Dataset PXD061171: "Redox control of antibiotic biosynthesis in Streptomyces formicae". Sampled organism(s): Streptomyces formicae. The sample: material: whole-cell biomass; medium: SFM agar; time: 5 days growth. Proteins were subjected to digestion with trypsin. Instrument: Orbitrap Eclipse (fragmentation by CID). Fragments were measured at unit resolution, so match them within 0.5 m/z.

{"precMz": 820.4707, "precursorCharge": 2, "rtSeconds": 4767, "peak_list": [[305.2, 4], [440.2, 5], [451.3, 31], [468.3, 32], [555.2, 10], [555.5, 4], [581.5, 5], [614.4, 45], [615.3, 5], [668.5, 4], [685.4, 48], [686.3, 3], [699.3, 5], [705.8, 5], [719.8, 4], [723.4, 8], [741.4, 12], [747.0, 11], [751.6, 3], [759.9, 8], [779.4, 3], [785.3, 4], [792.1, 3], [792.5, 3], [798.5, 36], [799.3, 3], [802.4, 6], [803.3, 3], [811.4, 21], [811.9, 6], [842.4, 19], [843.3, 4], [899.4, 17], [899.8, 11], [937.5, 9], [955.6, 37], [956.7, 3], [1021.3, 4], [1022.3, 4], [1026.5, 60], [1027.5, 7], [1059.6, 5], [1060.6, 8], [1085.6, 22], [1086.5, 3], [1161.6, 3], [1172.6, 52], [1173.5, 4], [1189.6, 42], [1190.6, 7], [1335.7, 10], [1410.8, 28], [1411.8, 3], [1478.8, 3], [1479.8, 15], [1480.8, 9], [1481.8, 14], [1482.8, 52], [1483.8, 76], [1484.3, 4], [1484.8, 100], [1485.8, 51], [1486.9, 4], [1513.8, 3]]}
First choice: (tmtpro)-YSWTLAYK(tmtpro)
Match confidence: confident, 99%
Modified residues: a TMTpro tag on the N-terminus and a TMTpro tag on K8
Formula: C67[13C]14H120N12[15N]4O19
Monoisotopic mass: 1638.9267 Da
Precursor mass error: +0.1 ppm
Share of listed intensity explained: 53%
Taxon: Streptomyces formicae
Peak annotations: 451.3: y(1); 614.4: y(2); 685.4: y(3); 798.5: y(4); 899.4: y(5); 1085.6: y(6); 1172.6: y(7); 468.3: b(1); 555.2: b(2); 741.4: b(3); 842.4: b(4); 955.6: b(5); 1026.5: b(6); 1189.6: b(7); 723.4: b(3)-H2O; 937.5: b(5)-H2O; 440.2: a(1); 1161.6: a(7); 811.4: p-H2O²⁺; 615.3: y(2)+i; 686.3: y(3)+i; 799.3: y(4)+i; 843.3: b(4)+i; 956.7: b(5)+i; 1027.5: b(6)+i; 1086.5: y(6)+i; 1173.5: y(7)+i; 1190.6: b(7)+i